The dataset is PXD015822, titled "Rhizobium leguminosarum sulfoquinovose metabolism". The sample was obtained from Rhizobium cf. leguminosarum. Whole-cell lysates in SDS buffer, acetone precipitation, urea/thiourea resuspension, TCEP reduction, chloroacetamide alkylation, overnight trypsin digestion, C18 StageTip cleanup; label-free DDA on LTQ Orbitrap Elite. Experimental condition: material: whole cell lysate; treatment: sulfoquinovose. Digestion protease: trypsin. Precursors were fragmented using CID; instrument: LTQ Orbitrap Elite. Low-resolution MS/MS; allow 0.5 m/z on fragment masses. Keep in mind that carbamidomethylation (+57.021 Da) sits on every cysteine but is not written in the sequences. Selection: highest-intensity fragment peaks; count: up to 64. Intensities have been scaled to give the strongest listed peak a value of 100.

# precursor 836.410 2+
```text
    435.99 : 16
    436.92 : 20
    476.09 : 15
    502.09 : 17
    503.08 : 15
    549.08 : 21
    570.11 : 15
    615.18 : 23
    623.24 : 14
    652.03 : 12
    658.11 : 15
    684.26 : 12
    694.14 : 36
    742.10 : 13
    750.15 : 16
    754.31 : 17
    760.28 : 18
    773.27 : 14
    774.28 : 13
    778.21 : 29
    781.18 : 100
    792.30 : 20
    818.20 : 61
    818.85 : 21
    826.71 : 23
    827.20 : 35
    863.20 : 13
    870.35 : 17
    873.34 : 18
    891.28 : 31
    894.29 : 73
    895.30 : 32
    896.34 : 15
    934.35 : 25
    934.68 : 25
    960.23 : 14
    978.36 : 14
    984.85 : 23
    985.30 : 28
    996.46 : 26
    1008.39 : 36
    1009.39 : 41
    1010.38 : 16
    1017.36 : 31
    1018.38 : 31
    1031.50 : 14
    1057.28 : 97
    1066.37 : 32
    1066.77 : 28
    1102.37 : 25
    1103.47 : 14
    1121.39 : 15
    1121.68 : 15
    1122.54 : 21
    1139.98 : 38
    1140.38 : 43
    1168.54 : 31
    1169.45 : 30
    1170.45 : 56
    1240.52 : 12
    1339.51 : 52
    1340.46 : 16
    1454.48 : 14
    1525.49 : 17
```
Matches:
1. VTSDVLYLSAM[Oxidation]EEAK | 99%
Chemical formula: C72H118N16O27S
Calculated mass: 1670.8073 Da
Share of listed intensity explained: 38%
Backbone bonds with an ion: 9 of 14
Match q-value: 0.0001
Neutral mass: 1670.805 Da
Order taken from the database: V1-V5
Annotation: 781.18 (y7) | 1057.28 (y9) | 894.29 (y8) | 1170.45 (y10) | 694.14 (y6) | 827.20 (prec-H2O++) | 895.30 (y8 13C) | 891.28 (b8) | 778.21 (b7) | 615.18 (b6) | 760.28 (b7-H2O) | 873.34 (b8-H2O) | 1525.49 (b14) | 502.09 (b5) | 476.09 (y4) | 1454.48 (b13) | 978.36 (b9) | 623.24 (y5)